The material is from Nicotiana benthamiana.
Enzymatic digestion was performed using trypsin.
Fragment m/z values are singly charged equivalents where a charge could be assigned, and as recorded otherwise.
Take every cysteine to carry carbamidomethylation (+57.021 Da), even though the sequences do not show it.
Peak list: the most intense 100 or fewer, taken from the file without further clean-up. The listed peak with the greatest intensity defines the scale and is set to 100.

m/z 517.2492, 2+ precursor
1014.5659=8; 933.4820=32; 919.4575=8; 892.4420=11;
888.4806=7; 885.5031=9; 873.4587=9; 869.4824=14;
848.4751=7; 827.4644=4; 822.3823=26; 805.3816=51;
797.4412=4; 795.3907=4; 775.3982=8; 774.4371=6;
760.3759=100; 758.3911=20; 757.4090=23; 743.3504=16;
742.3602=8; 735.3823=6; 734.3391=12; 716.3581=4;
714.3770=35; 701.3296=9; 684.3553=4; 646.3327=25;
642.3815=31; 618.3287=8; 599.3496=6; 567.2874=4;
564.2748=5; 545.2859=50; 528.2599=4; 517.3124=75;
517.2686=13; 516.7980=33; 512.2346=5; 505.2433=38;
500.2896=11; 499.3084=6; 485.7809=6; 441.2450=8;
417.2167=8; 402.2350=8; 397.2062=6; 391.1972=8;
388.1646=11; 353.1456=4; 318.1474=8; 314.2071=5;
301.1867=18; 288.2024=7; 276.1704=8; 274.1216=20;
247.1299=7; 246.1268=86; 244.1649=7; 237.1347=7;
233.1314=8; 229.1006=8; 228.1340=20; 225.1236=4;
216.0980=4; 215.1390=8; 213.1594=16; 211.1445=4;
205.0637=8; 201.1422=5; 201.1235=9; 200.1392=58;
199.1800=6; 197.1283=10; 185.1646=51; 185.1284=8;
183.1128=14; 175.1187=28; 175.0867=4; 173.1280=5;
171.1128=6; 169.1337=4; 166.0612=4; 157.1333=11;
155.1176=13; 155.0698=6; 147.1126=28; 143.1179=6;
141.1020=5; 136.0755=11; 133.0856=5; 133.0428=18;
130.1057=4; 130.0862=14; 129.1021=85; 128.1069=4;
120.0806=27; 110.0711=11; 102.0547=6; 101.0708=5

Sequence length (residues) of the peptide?
Length: 8 residues.

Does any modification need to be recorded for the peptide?
No reportable modification.

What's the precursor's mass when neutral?
1032.484 Da, the result of (m/z minus 1.00728) times 2.

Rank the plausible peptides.
CLNTPCLR
Estimated probability: 99%
Also possible: -

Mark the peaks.
  175.12 y1
  288.20 y2
  545.29 y4
  646.33 y5
  760.38 y6
  873.46 y7
  274.12 b2
  388.16 b3
  528.26 y4-NH3
  742.36 y6-H2O
  743.35 y6-NH3
  133.04 a1
  246.13 a2
  247.13 a2 isotope

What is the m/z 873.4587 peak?
The m/z 873.4587 peak is y7, meaning the last 7 residues (LNTPCLR), charge 1+.

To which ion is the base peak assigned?
m/z 760.3759 = y6; the last 6 residues (NTPCLR), charge 1+.

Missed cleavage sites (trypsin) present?
There are none.